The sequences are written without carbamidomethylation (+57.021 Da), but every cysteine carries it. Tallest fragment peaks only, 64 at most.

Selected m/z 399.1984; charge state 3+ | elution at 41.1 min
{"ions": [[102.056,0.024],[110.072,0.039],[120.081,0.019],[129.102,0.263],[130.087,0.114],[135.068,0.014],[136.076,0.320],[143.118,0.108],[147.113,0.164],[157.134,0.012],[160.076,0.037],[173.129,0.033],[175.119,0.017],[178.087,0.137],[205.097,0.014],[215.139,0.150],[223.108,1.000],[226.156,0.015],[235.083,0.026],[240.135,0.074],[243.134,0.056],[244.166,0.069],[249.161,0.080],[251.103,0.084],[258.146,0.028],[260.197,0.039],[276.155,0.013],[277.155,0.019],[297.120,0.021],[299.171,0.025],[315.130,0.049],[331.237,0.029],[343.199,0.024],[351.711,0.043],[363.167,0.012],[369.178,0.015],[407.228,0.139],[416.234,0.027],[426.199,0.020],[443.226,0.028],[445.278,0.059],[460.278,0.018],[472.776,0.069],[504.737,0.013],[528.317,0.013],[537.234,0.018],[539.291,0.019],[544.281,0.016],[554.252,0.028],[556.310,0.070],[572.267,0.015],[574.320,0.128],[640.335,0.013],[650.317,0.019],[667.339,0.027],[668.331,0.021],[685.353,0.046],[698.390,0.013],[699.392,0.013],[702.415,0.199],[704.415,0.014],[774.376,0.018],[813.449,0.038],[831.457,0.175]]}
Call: GINHTEGGWPK
How sure: 90%
Modified residues: none; Formula: C53H78N16O16; Calculated monoisotopic mass: 1194.5782 Da; Error: -4.0 ppm; Share of listed intensity explained: 19%; Bonds covered: 4 of 10; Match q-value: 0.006; From protein: Dynein intermediate chain 3, ciliary (DPMN_181571, A0A9D4DEQ3); Residues the ladder does not order: G1-H4, T5-E6, G7-W9
Identified fragments:
147.113  y1
244.166  y2
544.281  y5
774.376  y7
129.102  y1-H2O
130.087  y1-NH3
226.156  y2-H2O
504.737  y9-NH3^2
143.118  a2
102.056  imm(E)
110.072  imm(H)
Another precursor seems to contribute: SYIEKENALK [z=3] - b2 251.103, y2 260.197, y3 331.237, y4 445.278, y5 574.320, y6 702.415, y7 831.457

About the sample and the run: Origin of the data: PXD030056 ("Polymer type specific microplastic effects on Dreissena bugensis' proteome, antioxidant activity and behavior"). Derived from Dreissena rostriformis bugensis. Sample conditions: material: digestive gland. The digest was prepared with trypsin. The mass spectrometer was Q Exactive HF-X.